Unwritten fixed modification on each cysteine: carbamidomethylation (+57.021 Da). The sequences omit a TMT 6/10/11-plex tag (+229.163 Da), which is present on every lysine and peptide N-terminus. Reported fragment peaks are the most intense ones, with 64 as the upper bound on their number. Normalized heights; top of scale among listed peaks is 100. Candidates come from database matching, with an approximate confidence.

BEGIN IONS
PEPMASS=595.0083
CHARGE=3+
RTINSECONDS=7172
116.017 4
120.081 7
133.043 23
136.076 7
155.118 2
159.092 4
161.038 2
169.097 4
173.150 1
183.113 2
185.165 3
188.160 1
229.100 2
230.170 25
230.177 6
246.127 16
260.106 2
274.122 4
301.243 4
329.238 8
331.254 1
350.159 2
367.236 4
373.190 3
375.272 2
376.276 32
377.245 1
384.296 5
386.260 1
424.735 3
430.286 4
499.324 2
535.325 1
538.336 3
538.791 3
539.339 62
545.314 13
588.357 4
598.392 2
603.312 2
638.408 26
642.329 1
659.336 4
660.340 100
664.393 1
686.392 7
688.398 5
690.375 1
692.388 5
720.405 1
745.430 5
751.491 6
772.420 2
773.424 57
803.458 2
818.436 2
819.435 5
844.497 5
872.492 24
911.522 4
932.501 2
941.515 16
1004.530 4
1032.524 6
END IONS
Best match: VTDDLVCLVYK
Estimated confidence: 99%
Mods: only the fixed ones | Mass error: +1.6 ppm | Intensity explained: 78% | Bond coverage: 10 of 10 | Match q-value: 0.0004
Fragment matches:
133.043	imm C(cam)
136.076	imm Y
230.170	intact tag
246.127	internal CL-CO
260.106	internal VC
274.122	internal CL
301.243	a1
329.238	b1
373.190	internal LVC
376.276	y1
430.286	b2
539.339	y2
545.314	b3
638.408	y3
642.329	b4-H2O
660.340	b4
745.430	a5
751.491	y4
773.424	b5
844.497	a6
872.492	b6
911.522	y5
1004.530	a7
1032.524	b7

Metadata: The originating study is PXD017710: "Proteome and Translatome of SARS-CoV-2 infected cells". Sampled organism(s): Homo sapiens. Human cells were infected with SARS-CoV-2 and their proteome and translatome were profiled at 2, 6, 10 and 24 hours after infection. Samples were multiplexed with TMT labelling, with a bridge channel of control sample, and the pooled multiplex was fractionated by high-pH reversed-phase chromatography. Recorded for this sample: run type: fraction series; material: cells; fraction: 5. The protease used was trypsin. MS instrument: Q Exactive HF | fragmentation: HCD.